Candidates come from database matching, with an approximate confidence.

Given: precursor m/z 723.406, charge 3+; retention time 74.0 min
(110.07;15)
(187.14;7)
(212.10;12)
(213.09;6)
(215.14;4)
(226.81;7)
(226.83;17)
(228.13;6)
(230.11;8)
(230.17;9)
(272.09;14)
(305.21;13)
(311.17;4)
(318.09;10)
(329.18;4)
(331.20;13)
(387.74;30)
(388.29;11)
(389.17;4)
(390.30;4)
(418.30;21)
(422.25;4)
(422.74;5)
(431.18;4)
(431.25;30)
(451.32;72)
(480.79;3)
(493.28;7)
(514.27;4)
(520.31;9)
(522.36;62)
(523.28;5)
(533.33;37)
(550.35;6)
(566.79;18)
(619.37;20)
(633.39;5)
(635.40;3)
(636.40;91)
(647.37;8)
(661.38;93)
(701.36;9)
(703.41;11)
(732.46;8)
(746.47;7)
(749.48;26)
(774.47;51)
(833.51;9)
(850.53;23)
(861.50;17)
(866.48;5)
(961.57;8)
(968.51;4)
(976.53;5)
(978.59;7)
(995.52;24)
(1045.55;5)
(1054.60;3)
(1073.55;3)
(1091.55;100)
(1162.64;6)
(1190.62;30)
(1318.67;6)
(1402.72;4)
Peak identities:
451.32 y1 +K[TMTpro]
522.36 y2 +A
636.40 y3 +N
749.48 y4 +L
850.53 y5 +T
978.59 y6 +Q
418.30 b1 +[TMTpro]-I
533.33 b2 +D
661.38 b3 +Q
774.47 b4 +L
861.50 b5 +S
976.53 b6 +S[Formyl]
1091.55 b7 +D
1190.62 b8 +V
1318.67 b9 +Q
619.37 y3-NH3
732.46 y4-NH3
833.51 y5-NH3
961.57 y6-NH3
480.79 y6-H2O^2
1073.55 b7-H2O
390.30 a1
633.39 a3
746.47 a4
187.14 int(TL-CO)
212.10 int(QT-H2O)
215.14 int(TL)
228.13 int(VQ)
230.11 int(QT)
311.17 int(QLS-H2O)
318.09 int(SS[Formyl]D)
329.18 int(QLS)
431.18 int(LSS[Formyl]D)
305.21 whole tag
Putative peptide: [TMTpro]-IDQLSS[Formyl]DVQTLNAK[TMTpro]
Assignment confidence: 90%
Formula: C81[13C]14H160N20[15N]4O32
Matched intensity: 72%
Backbone bonds with an ion: 13 of 13
Neutral mass: 2167.196 Da
Residues whose order the peaks leave open: none

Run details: The digest was prepared with trypsin. Run on Orbitrap Fusion Lumos.